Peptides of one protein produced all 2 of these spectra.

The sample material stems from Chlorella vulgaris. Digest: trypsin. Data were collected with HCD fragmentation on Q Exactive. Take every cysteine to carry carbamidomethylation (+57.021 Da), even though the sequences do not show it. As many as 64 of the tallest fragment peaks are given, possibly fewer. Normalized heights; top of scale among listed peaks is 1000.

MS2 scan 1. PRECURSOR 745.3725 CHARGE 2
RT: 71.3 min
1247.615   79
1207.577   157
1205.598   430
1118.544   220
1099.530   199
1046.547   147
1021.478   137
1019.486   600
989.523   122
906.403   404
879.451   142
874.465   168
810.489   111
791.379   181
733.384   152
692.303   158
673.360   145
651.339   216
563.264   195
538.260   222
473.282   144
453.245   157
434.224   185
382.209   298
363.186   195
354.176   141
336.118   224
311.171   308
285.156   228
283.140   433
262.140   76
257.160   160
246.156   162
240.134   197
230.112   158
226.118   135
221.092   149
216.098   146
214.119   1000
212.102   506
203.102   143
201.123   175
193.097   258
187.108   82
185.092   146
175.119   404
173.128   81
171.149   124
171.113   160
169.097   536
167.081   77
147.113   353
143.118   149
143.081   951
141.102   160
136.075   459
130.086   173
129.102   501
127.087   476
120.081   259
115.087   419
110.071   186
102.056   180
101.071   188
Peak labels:
m/z 147.113: y1 +K
m/z 262.140: y2 +D
m/z 363.186: y3 +T
m/z 434.224: y4 +A
m/z 563.264: y5 +E
m/z 692.303: y6 +Q[+0.9840]
m/z 791.379: y7 +V
m/z 906.403: y8 +D
m/z 1019.486: y9 +L
m/z 1118.544: y10 +V
m/z 1205.598: y11 +S
m/z 143.081: b2 +AA
m/z 214.119: b3 +A
m/z 285.156: b4 +A
m/z 129.102: y1-H2O
m/z 130.086: y1-NH3
m/z 354.176: b5-H2O
m/z 453.245: b6-H2O
m/z 115.087: a2
m/z 257.160: a4
m/z 212.102: internal-AAS-H2O
m/z 230.112: internal-AAS
m/z 102.056: Imm-E
Peptide call: AAAASVLDVQ[+0.9840]EATDK
Confidence in the match: confident, 99%

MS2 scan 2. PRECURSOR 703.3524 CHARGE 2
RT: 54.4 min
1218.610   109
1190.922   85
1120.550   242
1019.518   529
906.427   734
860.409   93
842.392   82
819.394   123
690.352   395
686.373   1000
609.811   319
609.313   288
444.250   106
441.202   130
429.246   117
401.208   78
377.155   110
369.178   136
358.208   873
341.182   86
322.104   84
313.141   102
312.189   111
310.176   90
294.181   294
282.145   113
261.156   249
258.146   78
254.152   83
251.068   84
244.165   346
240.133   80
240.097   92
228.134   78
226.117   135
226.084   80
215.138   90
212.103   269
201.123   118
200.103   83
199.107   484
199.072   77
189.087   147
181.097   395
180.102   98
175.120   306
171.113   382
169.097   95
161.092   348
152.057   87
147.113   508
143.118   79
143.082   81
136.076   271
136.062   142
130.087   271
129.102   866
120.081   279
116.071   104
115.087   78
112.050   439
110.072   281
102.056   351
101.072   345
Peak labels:
m/z 147.113: y1 +K
m/z 261.156: y2 +N
m/z 358.208: y3 +P
m/z 429.246: y4 +A
m/z 690.352: y7 +GGF
m/z 819.394: y8 +E
m/z 906.427: y9 +S
m/z 1019.518: y10 +L
m/z 1120.550: y11 +T
m/z 609.313: y12++ +P
m/z 189.087: b2 +TS
m/z 129.102: y1-H2O
m/z 130.087: y1-NH3
m/z 341.182: y3-NH3
m/z 369.178: b4-H2O
m/z 161.092: a2
m/z 258.146: a3
m/z 294.181: internal-PTL-H2O
m/z 312.189: internal-PTL
m/z 102.056: Imm-E
m/z 120.081: Imm-F
m/z 609.811: y12++ M+1
Peptide call: TSPTLSEGGFAPNK
Confidence in the match: confident, 99%

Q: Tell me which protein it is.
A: PsbP C-terminal domain-containing protein (D9Q98_003781, A0A9D4YXG9).

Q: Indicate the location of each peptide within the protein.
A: TSPTLSEGGFAPNK (156-169), AAAASVLDVQEATDK (170-184).

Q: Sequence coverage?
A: A total of 29 of 249 residues (12%).